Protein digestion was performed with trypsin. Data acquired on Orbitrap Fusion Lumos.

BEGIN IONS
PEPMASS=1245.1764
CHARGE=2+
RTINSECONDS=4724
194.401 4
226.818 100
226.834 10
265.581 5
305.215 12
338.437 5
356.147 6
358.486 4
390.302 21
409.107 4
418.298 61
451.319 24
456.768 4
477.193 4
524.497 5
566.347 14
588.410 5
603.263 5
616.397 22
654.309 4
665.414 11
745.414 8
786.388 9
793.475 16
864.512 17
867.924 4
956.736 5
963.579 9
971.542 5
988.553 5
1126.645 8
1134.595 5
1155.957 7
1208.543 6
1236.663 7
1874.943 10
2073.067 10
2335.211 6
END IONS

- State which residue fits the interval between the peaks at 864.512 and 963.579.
  The peaks are 99.067 apart, matching valine (V) with residue mass 99.068.

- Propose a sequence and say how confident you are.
  (tmtpro)-LPTPEEYQTYVAQVDK(tmtpro) (confidence 99%)

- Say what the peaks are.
  y1 (451.319); y2 (566.347); y3 (665.414); y4 (793.475); y5 (864.512); y6 (963.579); y7 (1126.645); b1 (418.298); b3 (616.397); b6 (971.542); b7 (1134.595); a1 (390.302); a3 (588.410); precursor-17(2+) (1236.663); internal PEE (356.147); whole tag (305.215)

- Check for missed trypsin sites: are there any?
  None present.